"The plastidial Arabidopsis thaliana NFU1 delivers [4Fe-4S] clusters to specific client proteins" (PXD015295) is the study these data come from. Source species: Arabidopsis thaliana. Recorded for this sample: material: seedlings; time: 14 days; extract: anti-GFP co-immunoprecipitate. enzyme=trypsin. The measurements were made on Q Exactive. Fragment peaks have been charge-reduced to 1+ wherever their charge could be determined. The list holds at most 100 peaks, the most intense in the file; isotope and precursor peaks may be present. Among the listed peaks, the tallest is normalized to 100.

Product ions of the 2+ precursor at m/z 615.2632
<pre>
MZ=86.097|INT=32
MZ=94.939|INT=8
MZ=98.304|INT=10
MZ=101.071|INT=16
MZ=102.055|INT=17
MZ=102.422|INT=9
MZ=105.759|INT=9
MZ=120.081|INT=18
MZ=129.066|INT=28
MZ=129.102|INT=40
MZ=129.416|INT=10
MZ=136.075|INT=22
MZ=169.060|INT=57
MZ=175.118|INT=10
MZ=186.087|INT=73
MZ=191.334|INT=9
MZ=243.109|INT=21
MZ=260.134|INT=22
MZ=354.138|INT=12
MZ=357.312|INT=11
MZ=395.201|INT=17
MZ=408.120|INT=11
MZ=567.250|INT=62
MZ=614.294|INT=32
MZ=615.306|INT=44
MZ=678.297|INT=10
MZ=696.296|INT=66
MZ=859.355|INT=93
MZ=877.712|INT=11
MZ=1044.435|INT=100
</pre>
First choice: GQGQYEGDRGY
How sure: almost certain
Monoisotopic mass: 1228.5109 Da
Mass error: +0.8 ppm
Backbone bonds with an ion: 6 of 10
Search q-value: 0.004
Termini: one end was not made by the enzyme
Stretches of unproven order: G1-Q2, G7-D8, R9-Y11
Peaks accounted for: 395.20 y3 +RGY; 567.25 y5 +GD; 696.30 y6 +E; 859.36 y7 +Y; 1044.44 y9 +GQ; 186.09 b2 +GQ; 243.11 b3 +G; 169.06 b2-NH3; 354.14 b4-NH3; 101.07 immonium Q; 102.06 immonium E; 136.08 immonium Y